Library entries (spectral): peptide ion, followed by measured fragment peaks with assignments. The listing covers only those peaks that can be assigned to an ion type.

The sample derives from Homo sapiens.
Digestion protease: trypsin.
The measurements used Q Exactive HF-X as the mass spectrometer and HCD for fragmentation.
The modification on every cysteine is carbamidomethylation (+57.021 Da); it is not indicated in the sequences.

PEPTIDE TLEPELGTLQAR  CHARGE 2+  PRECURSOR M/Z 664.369
102.06, 12 [imm. E]
158.09, 11 [y1-NH3]
175.12, 76 [y1]
187.15, 100 [a2]
197.13, 7 [b2-H2O]
199.11, 14 [int(EP-CO)]
209.09, 5 [int(EP-H2O)]
215.14, 76 [b2]
227.10, 29 [int(EP)]
242.15, 5 [int(LQ)]
243.14, 5 [int(LE)]
246.16, 6 [y2]
340.19, 9 [int(LEP)]
344.18, 18 [b3]
374.22, 6 [y3]
487.30, 5 [y4]
492.78, 45 [y9(2+)]
588.35, 8 [y5]
645.37, 54 [y6]
758.45, 32 [y7]
887.50, 13 [y8]
984.55, 99 [y9]
1113.60, 15 [y10]
Estimated confidence: 0.99

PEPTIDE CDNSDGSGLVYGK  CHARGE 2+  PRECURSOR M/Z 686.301
129.10, 41 [y1-H2O]
133.04, 76 [a1]
136.08, 19 [imm. Y]
147.11, 31 [y1]
186.12, 17 [y2-H2O]
204.14, 67 [y2]
276.07, 73 [b2]
367.20, 100 [y3]
390.11, 21 [b3]
466.26, 17 [y4]
636.37, 19 [y6]
780.43, 23 [y8]
895.45, 17 [y9]
982.48, 43 [y10]
1096.54, 22 [y11]
Estimated confidence: 0.99